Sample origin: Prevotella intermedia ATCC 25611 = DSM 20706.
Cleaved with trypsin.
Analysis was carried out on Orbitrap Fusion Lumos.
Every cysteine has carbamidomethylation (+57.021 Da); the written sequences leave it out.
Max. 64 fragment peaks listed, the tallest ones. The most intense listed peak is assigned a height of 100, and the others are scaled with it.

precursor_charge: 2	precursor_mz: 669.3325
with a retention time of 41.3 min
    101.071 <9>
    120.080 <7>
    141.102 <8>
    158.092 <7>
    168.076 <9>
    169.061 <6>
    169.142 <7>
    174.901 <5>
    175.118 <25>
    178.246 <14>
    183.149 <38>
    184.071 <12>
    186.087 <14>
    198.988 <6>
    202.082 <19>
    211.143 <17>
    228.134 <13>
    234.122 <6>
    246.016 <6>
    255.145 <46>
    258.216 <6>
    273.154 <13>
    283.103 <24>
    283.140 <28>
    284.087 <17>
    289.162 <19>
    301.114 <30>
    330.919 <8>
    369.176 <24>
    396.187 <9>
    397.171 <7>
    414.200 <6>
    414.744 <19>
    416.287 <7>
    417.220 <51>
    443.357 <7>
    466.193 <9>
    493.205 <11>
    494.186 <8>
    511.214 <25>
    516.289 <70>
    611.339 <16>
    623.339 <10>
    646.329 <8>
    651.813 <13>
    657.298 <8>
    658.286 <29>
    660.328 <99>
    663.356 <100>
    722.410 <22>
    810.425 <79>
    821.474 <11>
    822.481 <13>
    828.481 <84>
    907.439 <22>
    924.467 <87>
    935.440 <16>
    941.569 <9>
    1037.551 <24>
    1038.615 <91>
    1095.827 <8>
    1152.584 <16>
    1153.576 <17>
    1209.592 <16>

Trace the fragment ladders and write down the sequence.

Charge 2+ and m/z 669.3325 put the neutral mass of the precursor at 1336.650 Da.

The y-ion series, read from the C-terminus, with a start of 19.018 (water plus a proton):
y1 175.118: +156.100 = R
y2 289.162: +114.044 = N
y3 417.220: +128.058 = Q
y4 516.289: +99.069 = V
y5 663.356: +147.067 = F
y6 810.425: +147.069 = F
y7 924.467: +114.042 = N
y8 1037.551: +113.084 = L/I
y9 1152.584: +115.033 = D
y10 1209.592: +57.008 = G
From the last y ion up to MH+: 128.07 = Q

b ladder, read from the N-terminal end, beginning with a proton (1.007):
b2 186.087: +185.080 = a gap (could be A + N, or G + Q, in either order)
b3 301.114: +115.027 = D
b4 414.200: +113.086 = L/I

The peptide that matches is QGDLNFFVQNR, with a calculated mass of 1336.652 Da. The mass differences alone cannot distinguish L from I.

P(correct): 0.99
Explained peaks: 175.118 y1 +R, 289.162 y2 +N, 417.220 y3 +Q, 516.289 y4 +V, 663.356 y5 +F, 810.425 y6 +F, 924.467 y7 +N, 1037.551 y8 +L, 1152.584 y9 +D, 1209.592 y10 +G, 186.087 b2 +QG, 301.114 b3 +D, 414.200 b4 +L, 646.329 y5-NH3, 907.439 y7-NH3, 168.076 b2-H2O, 169.061 b2-NH3, 283.103 b3-H2O, 284.087 b3-NH3, 396.187 b4-H2O, 397.171 b4-NH3, 511.214 b5-NH3, 657.298 b6-H2O, 658.286 b6-NH3, 101.071 a1, 158.092 a2, 660.328 parent-H2O 2+, 228.134 internal LN, 120.080 F immonium